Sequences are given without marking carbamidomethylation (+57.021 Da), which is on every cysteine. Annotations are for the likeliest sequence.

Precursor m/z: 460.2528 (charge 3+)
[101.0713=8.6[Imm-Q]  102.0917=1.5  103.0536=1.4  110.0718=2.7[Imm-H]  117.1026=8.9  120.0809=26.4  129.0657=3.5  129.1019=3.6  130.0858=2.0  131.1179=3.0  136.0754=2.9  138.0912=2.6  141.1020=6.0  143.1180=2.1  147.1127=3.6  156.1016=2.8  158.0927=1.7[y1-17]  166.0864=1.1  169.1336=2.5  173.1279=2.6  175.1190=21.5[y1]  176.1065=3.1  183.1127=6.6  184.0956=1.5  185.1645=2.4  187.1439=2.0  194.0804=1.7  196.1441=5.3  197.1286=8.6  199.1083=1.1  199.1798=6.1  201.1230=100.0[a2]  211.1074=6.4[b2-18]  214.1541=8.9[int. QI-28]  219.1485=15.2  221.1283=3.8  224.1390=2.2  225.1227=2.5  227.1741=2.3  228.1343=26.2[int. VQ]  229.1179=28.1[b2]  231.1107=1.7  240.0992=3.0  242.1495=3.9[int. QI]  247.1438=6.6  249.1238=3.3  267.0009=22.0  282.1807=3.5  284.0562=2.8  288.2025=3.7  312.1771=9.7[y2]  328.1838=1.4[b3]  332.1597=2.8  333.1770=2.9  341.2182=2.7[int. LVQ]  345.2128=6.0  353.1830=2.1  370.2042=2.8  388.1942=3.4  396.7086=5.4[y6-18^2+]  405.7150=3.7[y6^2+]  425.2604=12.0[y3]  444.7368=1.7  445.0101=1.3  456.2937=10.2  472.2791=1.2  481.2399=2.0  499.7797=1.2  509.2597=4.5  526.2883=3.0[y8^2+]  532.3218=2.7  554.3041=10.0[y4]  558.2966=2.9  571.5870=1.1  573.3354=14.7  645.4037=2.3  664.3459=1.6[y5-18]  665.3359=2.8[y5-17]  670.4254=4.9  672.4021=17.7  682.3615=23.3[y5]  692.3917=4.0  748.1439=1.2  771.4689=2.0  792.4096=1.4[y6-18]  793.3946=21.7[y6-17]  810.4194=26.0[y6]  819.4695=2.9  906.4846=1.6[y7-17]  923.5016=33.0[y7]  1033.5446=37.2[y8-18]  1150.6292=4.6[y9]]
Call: DLVQIQQELHR [99%]
Modified residues: none
Explained intensity: 59%
Bonds covered: 9 of 10
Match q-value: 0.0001
Source protein: Myomesin 2a (myom2a, E7EYE1)
Location: 76-86
Species: Danio rerio
Residues whose order the peaks leave open: D1-L2

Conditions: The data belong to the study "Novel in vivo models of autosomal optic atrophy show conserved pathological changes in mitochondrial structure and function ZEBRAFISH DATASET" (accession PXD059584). Source species: Danio rerio. 25 larval heads lysed in LYSE buffer with beads and sonication; iST kit (PreOmics) digestion; C18 nano-LC (Ultimate 3000 RSLCnano) on Q Exactive, HCD; MaxQuant label-free quantification. Experimental condition: material: larval heads. Protein digestion was performed with trypsin. Spectrometer: Q Exactive. Where isotope peaks gave a fragment's charge, it was converted to its singly charged m/z.